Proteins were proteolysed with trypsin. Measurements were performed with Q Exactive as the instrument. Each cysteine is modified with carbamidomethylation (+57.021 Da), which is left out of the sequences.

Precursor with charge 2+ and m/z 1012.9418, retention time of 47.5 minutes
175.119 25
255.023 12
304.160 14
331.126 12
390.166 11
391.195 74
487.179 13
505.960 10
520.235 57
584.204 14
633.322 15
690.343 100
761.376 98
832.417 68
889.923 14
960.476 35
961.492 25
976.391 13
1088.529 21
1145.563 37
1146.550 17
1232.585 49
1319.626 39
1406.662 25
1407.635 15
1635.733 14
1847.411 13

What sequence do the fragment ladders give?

In neutral form, the 2+ precursor at m/z 1012.9418 has a mass of 2023.869 Da.

The y-ion series, read from the C-terminus, with a start of 19.018 (water plus a proton):
y1 175.119: +156.101 = R
y2 304.160: +129.041 = E
y3 391.195: +87.035 = S
y4 520.235: +129.040 = E
y5 633.322: +113.087 = L/I
y6 690.343: +57.021 = G
y7 761.376: +71.033 = A
y8 832.417: +71.041 = A
y9 960.476: +128.059 = Q
y10 1088.529: +128.053 = Q
y11 1145.563: +57.034 = G
y12 1232.585: +87.022 = S
y13 1319.626: +87.041 = S
y14 1406.662: +87.036 = S
y16 1635.733: +229.071 = maybe D + N; order not shown
From the end of the y ladder to the whole peptide (MH+): 389.14 = residues left unassigned

From these steps alone: [gap 389.14][gap 229.071]SSSGQQAAGLESER. L is written for L/I.

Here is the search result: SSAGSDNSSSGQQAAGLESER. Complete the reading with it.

Gap 389.14 -> SSAGS (389.155)
Gap 229.071 -> DN (229.070)
Calculated mass 2023.868 Da; observed 2023.869 Da.

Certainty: very strong
Peak labels:
| m/z | ion |
|---|---|
| 175.12 | y1 |
| 304.16 | y2 |
| 331.13 | internal AGSD |
| 390.17 | b5 |
| 391.20 | y3 |
| 487.18 | b6-H2O |
| 520.24 | y4 |
| 633.32 | y5 |
| 690.34 | y6 |
| 761.38 | y7 |
| 832.42 | y8 |
| 960.48 | y9 |
| 1088.53 | y10 |
| 1145.56 | y11 |
| 1232.59 | y12 |
| 1319.63 | y13 |
| 1406.66 | y14 |
| 1635.73 | y16 |